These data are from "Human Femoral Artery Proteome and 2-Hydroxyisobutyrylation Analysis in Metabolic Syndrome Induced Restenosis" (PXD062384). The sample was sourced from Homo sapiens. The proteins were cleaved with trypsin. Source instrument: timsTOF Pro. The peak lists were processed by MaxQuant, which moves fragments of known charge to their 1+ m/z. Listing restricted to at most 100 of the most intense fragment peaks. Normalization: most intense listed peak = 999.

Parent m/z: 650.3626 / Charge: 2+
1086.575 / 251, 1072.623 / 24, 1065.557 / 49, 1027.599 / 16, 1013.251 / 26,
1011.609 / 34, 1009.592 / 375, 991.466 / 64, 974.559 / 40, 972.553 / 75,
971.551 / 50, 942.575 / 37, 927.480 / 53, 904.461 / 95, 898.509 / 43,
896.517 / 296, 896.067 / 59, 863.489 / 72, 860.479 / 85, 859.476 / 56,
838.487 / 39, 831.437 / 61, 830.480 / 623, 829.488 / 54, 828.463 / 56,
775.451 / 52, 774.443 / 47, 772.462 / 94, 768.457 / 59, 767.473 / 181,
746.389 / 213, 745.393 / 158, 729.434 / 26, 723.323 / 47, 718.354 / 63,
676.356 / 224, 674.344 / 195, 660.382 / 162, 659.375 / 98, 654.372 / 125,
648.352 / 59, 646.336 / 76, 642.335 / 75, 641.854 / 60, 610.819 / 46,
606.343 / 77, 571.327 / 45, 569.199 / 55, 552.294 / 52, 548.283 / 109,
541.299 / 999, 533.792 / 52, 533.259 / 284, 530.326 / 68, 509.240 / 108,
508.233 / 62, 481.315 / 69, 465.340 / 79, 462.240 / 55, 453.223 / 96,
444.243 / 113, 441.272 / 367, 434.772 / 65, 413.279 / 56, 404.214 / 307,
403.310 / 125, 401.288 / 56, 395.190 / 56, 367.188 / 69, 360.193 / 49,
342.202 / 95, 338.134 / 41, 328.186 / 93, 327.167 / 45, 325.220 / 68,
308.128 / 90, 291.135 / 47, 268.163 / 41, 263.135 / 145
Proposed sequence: (+26.02)-TYIELLPPAEK (more likely than not, 80%)
Peak labels:
y5+ 541.299
y9+ 1009.592
b3+ 404.214
y8+ 896.517
b4+ 533.259
y7+ 767.473
a2+ 263.135
y6+ 654.372
y4+ 444.243
b5+ 646.336
p-NH3++ 641.854
PPAE internal 395.190
b2+ 291.135
b7-H2O+ 838.487